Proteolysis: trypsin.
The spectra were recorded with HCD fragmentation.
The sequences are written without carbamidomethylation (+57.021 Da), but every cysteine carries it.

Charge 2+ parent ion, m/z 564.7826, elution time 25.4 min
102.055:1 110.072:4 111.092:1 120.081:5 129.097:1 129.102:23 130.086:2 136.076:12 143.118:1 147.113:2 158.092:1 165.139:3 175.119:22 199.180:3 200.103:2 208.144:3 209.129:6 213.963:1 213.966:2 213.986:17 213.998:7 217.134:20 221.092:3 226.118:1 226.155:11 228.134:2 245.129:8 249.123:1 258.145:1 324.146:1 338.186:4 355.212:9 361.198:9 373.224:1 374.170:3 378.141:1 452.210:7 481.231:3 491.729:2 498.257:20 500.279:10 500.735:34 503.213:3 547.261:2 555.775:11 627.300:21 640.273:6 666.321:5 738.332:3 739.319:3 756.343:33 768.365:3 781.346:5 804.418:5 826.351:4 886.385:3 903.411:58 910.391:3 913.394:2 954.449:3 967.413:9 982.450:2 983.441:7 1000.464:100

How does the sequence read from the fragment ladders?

The precursor's neutral mass is 1127.551 Da, given m/z 564.7826 and charge 2+.

y ladder (C-terminus first), start = water + proton (19.018):
y1 175.119: +156.101 = R
y2 361.198: +186.079 = W
y3 498.257: +137.059 = H
y4 627.300: +129.043 = E
y5 756.343: +129.043 = E
y6 903.411: +147.068 = F
y7 1000.464: +97.053 = P
From the end of the y ladder to the whole peptide (MH+): 128.09 = K

Reading from the N-terminal end, the b series starts at a proton (1.007):
b2 226.155: +225.148 = a gap that could be K + P
b3 373.224: +147.069 = F
b(n) 768.365: +395.141 = a gap that this step does not resolve
b(n) 954.449: +186.084 = W
Whole peptide (MH+, less water) minus the last b ion: 156.10 = R

The matched peptide is KPFEEHWR, calculated mass 1127.551 Da.

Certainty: 99%
Assigned peaks:
y7	1000.464
y6	903.411
y7++	500.735
y5	756.343
y1	175.119
y4	627.300
y3	498.257
int PF-CO	217.134
prec-H2O++	555.775
b2	226.155
y2	361.198
b3-H2O	355.212
int PF	245.129
y6++	452.210
y7-NH3	983.441
b2-NH3	209.129
int PFEEH	640.273
imm F	120.081
imm H	110.072
int PFEEHW	826.351
int PFE	374.170
int PFEE	503.213
y5-H2O	738.332
b2-H2O	208.144
y6-NH3	886.385
y5-NH3	739.319
b7	954.449
y3-NH3	481.231
b6	768.365
y7-H2O++	491.729
y7-H2O	982.450
imm E	102.055
int HW	324.146
b3	373.224
y1-NH3	158.092
Probably mixed in: YGEDSEQFR [z=2] - b2 221.092, y5 666.321, y6 781.346, y7 910.391, y8 967.413